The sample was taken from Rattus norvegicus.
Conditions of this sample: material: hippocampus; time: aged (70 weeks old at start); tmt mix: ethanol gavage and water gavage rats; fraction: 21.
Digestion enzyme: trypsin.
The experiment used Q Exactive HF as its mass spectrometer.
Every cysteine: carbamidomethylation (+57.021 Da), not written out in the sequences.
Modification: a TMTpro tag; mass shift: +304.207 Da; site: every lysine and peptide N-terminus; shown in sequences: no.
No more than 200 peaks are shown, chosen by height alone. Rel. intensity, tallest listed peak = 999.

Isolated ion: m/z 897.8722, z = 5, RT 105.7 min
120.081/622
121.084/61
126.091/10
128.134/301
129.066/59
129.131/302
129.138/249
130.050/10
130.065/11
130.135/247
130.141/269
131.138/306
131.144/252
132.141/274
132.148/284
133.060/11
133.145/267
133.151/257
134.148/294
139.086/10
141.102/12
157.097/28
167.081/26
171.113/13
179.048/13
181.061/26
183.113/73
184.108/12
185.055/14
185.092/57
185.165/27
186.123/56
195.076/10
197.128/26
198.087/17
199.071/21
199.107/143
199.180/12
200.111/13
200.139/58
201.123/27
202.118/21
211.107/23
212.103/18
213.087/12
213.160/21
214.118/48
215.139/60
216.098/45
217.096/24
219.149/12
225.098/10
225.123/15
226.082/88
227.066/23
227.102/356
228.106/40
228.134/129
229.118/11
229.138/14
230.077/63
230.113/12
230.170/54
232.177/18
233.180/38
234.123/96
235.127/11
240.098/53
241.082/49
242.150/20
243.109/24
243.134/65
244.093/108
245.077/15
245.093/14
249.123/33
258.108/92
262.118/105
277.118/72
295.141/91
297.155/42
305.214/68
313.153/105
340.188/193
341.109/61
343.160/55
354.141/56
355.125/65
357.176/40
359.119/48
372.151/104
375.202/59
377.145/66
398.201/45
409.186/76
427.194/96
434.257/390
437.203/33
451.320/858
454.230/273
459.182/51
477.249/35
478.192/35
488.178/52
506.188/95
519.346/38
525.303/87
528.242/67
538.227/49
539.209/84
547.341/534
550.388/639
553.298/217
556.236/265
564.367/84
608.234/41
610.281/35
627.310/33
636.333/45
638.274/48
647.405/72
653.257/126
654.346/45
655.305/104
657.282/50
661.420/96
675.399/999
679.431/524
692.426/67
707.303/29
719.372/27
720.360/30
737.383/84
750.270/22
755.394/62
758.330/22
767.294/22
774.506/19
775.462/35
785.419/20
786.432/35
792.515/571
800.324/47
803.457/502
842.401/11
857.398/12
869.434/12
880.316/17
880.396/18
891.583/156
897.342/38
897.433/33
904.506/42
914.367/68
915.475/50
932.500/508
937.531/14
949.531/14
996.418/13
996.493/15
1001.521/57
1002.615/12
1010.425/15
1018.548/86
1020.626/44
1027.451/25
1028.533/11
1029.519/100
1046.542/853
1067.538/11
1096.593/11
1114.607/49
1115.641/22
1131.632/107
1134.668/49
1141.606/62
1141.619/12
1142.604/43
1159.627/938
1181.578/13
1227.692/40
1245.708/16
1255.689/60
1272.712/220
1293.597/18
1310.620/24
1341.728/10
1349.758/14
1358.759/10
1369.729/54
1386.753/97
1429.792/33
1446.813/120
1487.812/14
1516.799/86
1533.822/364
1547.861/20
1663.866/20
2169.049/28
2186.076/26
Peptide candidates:
- ELQQENIINFFEDNFVPEINVTTPSQNEVLEVK	0.99
Modified residues: only the fixed ones | Formula: C189[13C]14H316N44[15N]4O65 | Mass error: -0.0 ppm | Share of listed intensity explained: 88% | Source protein: Amphiphysin (Amph, O08838)
Explained peaks: 120.081 [immonium F] | 121.084 [immonium F 13C] | 128.134 [tag reporter] | 129.131 [tag reporter] | 129.138 [tag reporter] | 130.135 [tag reporter] | 130.141 [tag reporter] | 131.138 [tag reporter] | 131.144 [tag reporter] | 132.141 [tag reporter] | 132.148 [tag reporter] | 133.145 [tag reporter] | 133.151 [tag reporter] | 134.148 [tag reporter] | 157.097 [internal PS-CO] | 167.081 [internal PS-H2O] | 171.113 [internal TP-CO] | 183.113 [internal VT-H2O] | 185.092 [internal PS] | 185.165 [internal VL-CO] | 186.123 [internal NV-CO] | 197.128 [internal VP] | 198.087 [internal SQ-H2O] | 199.107 [internal TP] | 200.111 [internal TP 13C] | 200.139 [internal NI-CO] | 201.123 [internal VT] | 211.107 [internal EV-H2O] | 213.160 [internal VL] | 214.118 [internal NV] | 215.139 [internal EI-CO] | 216.098 [internal SQ] | 225.123 [internal EI-H2O] | 226.082 [internal EN-H2O] | 227.066 [internal ED-H2O] | 227.102 [internal PE] | 228.106 [internal PE 13C] | 228.134 [internal NI] | 229.118 [internal EV] | 229.138 [internal NI 13C] | 230.077 [internal DN] | 230.113 [internal QE-CO] | 234.123 [internal NF-CO] | 235.127 [internal NF-CO 13C] | 240.098 [internal QE-H2O] | 242.150 [internal LQ] | 243.109 [internal QN] | 243.134 [internal EI] | 244.093 [internal EN] | 245.077 [internal ED] | 249.123 [internal FE-CO] | 258.108 [internal QE] | 262.118 [internal NF] | 277.118 [internal FE] | 295.141 [internal PSQ-H2O] | 305.214 [cleaved tag] | 313.153 [internal PSQ] | 340.188 [internal PEI] | 341.109 [internal EDN-H2O] | 343.160 [internal NEV] | 354.141 [internal QEN-H2O] | 357.176 [internal ENI] | 359.119 [internal EDN] | 372.151 [internal QEN] | 375.202 [internal INF] | 377.145 [internal DNF] | 409.186 [internal NFF] | 427.194 [internal PSQN] | 434.257 [b1] | 451.320 [y1] | 454.230 [internal PEIN] | 459.182 [internal SQNE] | 506.188 [internal FEDN] | 519.346 [a2] | 538.227 [internal NFFE] | 547.341 [b2] | 550.388 [y2] | 553.298 [internal PEINV] | 556.236 [internal PSQNE] | 647.405 [a3] | 654.346 [internal PEINVT] | 655.305 [internal PSQNEV] | 661.420 [y3-H2O] | 675.399 [b3] | 679.431 [y3] | 774.506 [y4-H2O] | 775.462 [a4] | 786.432 [b4-NH3] | 792.515 [y4] | 803.457 [b4] | 891.583 [y5] | 904.506 [a5] | 915.475 [b5-NH3] | 932.500 [b5] | 1002.615 [y6-H2O] | 1018.548 [a6] | 1020.626 [y6] | 1028.533 [b6-H2O] | 1029.519 [b6-NH3] | 1046.542 [b6] | 1131.632 [a7] | 1134.668 [y7] | 1141.606 [b7-H2O] | 1142.604 [b7-H2O 13C] | 1159.627 [b7] | 1245.708 [y8-NH3] | 1255.689 [b8-NH3] | 1272.712 [b8] | 1349.758 [y9] | 1358.759 [a9] | 1369.729 [b9-NH3] | 1386.753 [b9] | 1429.792 [y10-NH3] | 1446.813 [y10] | 1516.799 [b10-NH3] | 1533.822 [b10] | 1547.861 [y11] | 1663.866 [y26^2] | 2169.049 [b15-NH3] | 2186.076 [b15]